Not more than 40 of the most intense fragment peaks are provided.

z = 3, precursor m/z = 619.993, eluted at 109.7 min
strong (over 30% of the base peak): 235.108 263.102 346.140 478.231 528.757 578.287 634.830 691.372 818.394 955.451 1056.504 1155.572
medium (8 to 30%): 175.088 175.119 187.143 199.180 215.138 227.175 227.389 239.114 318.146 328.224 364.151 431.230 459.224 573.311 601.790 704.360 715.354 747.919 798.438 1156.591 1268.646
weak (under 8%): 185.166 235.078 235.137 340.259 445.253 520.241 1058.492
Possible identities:
* DFTIIIVTHNMQQAAR (secure)
Modifications: none | Theoretical neutral mass: 1856.9567 Da | Matched intensity: 89% | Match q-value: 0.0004 | From protein: Phosphate import ATP-binding protein PstB 2 (pstB2, Q8DPB4) | Protein positions: 212-227 | Species: Streptococcus pneumoniae | Neutral mass: 1856.957 Da
What each peak is: y_1+ 175.119 | y_4+ 445.253 | y_5+ 573.311 | y_6+ 704.360 | y_7+ 818.394 | y_8+ 955.451 | y_8++ 478.231 | y_9+ 1056.504 | y_9++ 528.757 | y_10+ 1155.572 | y_10++ 578.287 | y_11+ 1268.646 | y_11++ 634.830 | y_12++ 691.372 | y_13++ 747.919 | y_14++ 798.438 | b_2+ 263.102 | b_3+ 364.151 | y_9-NH3++ 520.241 | b_3-H2O+ 346.140 | b_4-H2O+ 459.224 | a_2+ 235.108 | internal TI-CO 187.143 | internal II-CO 199.180 | internal TI 215.138 | internal II 227.175 | internal TH 239.114 | internal TII 328.224 | internal III 340.259

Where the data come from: The sample is from Streptococcus pneumoniae D39. The digestion used trypsin. Instrument = Orbitrap Exploris 480.